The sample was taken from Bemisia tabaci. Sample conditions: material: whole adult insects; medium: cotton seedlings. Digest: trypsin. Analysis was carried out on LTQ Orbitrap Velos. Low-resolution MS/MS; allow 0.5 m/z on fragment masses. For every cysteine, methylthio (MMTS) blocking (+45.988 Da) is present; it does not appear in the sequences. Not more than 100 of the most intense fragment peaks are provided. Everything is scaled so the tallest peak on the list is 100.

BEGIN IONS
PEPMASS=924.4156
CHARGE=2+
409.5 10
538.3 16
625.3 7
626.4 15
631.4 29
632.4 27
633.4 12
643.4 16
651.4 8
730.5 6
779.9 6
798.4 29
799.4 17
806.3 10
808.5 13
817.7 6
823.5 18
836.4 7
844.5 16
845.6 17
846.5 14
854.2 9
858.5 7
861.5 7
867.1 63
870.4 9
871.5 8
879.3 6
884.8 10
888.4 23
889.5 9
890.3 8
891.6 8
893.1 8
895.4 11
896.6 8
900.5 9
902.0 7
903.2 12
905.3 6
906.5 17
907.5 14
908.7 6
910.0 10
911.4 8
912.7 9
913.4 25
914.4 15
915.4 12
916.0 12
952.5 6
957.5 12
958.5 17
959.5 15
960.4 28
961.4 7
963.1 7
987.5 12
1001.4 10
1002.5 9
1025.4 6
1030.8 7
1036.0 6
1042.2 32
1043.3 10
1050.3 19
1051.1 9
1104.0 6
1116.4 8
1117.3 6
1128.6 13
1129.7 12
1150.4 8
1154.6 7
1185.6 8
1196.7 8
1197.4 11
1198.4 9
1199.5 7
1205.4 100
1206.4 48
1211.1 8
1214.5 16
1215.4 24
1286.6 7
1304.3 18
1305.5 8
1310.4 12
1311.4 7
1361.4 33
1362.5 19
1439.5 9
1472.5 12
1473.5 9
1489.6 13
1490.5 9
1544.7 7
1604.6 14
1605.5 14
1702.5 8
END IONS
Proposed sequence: DKDQGVYEDFIECLK
Match probability: 99%
Formula: C80H122N18O28S2 | Theoretical neutral mass: 1846.8117 Da | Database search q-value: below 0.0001 | From protein: Myosin light chain alkali (BEMITA_LOCUS13167, A0A9P0AHW2) | Position in protein: 47-61 | Protein's organism: Bemisia tabaci | Measured neutral mass: 1846.817 Da
Labelled peaks:
538.3  y4
625.3  b6-H2O
626.4  b6-NH3
643.4  b6
651.4  y5
798.4  y6
799.4  y6 M+1
806.3  b7
867.1  y14++
913.4  y7
914.4  y7 M+1
1025.4  y8-NH3
1042.2  y8
1043.3  y8 M+1
1050.3  b9
1197.4  b10
1198.4  b10 M+1
1205.4  y9
1206.4  y9 M+1
1286.6  y10-H2O
1304.3  y10
1305.5  y10 M+1
1310.4  b11
1311.4  b11 M+1
1361.4  y11
1362.5  y11 M+1
1439.5  b12
1472.5  y12-NH3
1473.5  y12-NH3 M+1
1489.6  y12
1490.5  y12 M+1
1604.6  y13
1605.5  y13 M+1